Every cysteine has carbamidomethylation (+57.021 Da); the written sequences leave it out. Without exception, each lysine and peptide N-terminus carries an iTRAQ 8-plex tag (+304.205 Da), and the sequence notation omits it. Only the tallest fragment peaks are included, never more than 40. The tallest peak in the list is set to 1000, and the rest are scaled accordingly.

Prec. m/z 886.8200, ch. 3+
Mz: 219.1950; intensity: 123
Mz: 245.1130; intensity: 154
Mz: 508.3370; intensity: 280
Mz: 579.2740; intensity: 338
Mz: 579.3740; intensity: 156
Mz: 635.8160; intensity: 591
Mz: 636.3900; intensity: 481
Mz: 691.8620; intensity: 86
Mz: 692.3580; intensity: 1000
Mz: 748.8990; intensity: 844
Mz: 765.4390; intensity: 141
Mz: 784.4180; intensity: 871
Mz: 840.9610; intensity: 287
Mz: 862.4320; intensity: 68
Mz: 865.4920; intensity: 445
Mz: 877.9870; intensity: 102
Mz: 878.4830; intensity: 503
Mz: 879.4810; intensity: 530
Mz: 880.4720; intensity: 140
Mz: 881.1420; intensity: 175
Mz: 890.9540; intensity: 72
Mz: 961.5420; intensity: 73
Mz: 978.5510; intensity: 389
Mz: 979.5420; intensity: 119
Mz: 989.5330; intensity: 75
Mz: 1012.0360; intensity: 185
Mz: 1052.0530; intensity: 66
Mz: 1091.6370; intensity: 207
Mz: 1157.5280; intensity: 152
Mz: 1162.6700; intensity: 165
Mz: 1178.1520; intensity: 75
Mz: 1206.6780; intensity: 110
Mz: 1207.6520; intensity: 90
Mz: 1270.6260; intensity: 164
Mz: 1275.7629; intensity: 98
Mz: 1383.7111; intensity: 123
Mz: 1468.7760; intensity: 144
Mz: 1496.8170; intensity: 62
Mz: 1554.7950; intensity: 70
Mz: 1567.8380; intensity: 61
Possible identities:
1) GLM[+15.9949]DAYDALILAIVNEGAGK (very high)
Error: -6.7 ppm
Matched intensity: 38%
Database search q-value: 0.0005
Protein: Uncharacterized protein (PTTT1_LOCUS6283, A0A8J9X0Y9)
Protein positions: 178-197
Order not fixed by the main ion series: G1-D4, A5-A8, G19-K20
Assignments:
508.3370	y2
579.3740	y3
636.3900	y4
765.4390	y5
865.4920	precursor-CH4SO(3+)
879.4810	y6
881.1420	precursor-NH3(3+)
961.5420	y16(2+)
978.5510	y7
1091.6370	y8
1157.5280	b8
1162.6700	y9
1270.6260	b9
1275.7629	y10
1383.7111	b10
1496.8170	b11
1567.8380	b12

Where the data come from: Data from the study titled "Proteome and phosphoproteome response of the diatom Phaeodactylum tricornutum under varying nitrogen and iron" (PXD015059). The sample derives from Phaeodactylum tricornutum. Experimental condition: material: cells. Proteolysis was carried out with trypsin. Instrument: LTQ Orbitrap Velos.